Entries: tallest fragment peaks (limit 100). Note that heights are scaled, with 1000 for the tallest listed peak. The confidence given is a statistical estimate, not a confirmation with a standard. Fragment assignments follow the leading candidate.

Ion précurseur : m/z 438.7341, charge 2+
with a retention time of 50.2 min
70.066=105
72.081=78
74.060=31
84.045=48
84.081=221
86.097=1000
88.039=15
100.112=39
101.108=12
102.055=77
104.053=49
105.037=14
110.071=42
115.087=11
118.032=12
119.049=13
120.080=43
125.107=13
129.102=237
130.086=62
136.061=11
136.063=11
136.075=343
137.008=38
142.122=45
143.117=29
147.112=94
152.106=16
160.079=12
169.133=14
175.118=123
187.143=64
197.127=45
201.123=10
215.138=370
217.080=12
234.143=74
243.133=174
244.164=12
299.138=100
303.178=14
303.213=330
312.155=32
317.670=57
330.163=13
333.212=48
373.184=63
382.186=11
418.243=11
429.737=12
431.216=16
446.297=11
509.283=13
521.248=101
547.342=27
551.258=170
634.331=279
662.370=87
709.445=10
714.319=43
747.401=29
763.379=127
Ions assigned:
- 175.118: y1 +R
- 303.213: y2 +K
- 418.243: y3 +D
- 521.248: y4 +C
- 634.331: y5 +L
- 317.670: y5++
- 763.379: y6 +E
- 243.133: b2 +LE
- 373.184: y6-H2O++
- 215.138: a2
- 84.045: imm. E-H2O
- 84.081: imm. K-NH3
- 86.097: imm. L/I
- 88.039: imm. D
- 101.108: imm. K
- 102.055: imm. E
Top candidate: LELCDKR 99%
Modifications: none; Chemical formula: C36H65N11O12S; Mass error: +0.2 ppm; Intensity explained: 58%; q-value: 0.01; Residues the ladder does not order: none

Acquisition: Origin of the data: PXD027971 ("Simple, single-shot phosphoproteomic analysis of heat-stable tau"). Species in the dataset: Macaca mulatta and Rattus norvegicus. The sample: material: dorsolateral prefrontal cortex; time: 25.3 years of age; age group: aged; extract: heat-stable fraction, total lysate (unenriched). Digestion: trypsin. Spectra were acquired on Q Exactive.